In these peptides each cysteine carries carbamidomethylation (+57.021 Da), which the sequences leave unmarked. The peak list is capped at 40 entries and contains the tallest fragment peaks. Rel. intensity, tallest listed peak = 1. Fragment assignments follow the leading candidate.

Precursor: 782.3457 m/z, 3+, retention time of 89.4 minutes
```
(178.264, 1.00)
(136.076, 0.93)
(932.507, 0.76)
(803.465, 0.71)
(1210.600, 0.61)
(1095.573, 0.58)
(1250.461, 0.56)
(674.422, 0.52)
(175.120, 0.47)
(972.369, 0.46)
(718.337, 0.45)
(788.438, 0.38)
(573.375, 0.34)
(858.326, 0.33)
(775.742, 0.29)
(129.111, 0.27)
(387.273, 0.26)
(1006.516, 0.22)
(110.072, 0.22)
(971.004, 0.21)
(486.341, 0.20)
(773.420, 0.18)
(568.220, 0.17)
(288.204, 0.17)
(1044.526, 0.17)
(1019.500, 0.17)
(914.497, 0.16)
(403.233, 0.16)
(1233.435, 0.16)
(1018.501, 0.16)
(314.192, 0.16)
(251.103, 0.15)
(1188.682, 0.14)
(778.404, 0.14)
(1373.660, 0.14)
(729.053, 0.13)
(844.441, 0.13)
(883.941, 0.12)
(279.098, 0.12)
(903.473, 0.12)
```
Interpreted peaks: y1 +R at 175.120, y2 +L at 288.204, y3 +V at 387.273, y4 +V at 486.341, y5 +S at 573.375, y6 +T at 674.422, y7 +E at 803.465, y8 +E at 932.507, y9 +Y at 1095.573, y10 +D at 1210.600, y11 +Y at 1373.660, b8 at 858.326, b9 +N at 972.369, b10++ +Y at 568.220, b11 +D at 1250.461, y8-H2O at 914.497, b11-NH3 at 1233.435, internal YD-CO at 251.103, internal YD at 279.098, Imm-H at 110.072, Imm-Y at 136.076
First choice: HSETSSNDNYDYEETSVVLR, probability 99%
PTMs: none
Chemical formula: C97H145N27O41
Monoisotopic mass: 2344.0091 Da
Precursor error: +2.6 ppm
Share of listed intensity explained: 64%
Bonds covered: 12 of 19
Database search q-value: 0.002
From protein: Outer membrane protein assembly factor BamA (omp1, Q2K8Y0)
Position in protein: 505-524
Species: Rhizobium etli
Measured neutral mass: 2344.015 Da
Specificity: one end was not made by the enzyme

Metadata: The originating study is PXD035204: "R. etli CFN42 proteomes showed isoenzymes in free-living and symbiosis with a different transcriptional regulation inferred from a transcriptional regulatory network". Sample species: Rhizobium etli CFN 42. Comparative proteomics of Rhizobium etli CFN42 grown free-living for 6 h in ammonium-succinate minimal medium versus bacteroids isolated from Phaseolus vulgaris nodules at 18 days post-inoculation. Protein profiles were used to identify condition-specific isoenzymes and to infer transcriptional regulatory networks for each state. Conditions of this sample: strain: CFN42; material: bacteroids from root nodules; setting: symbiosis with Phaseolus vulgaris; time: 18 days post-inoculation. Digestion protease: trypsin. The mass spectrometer used was LTQ, with HCD as the fragmentation method.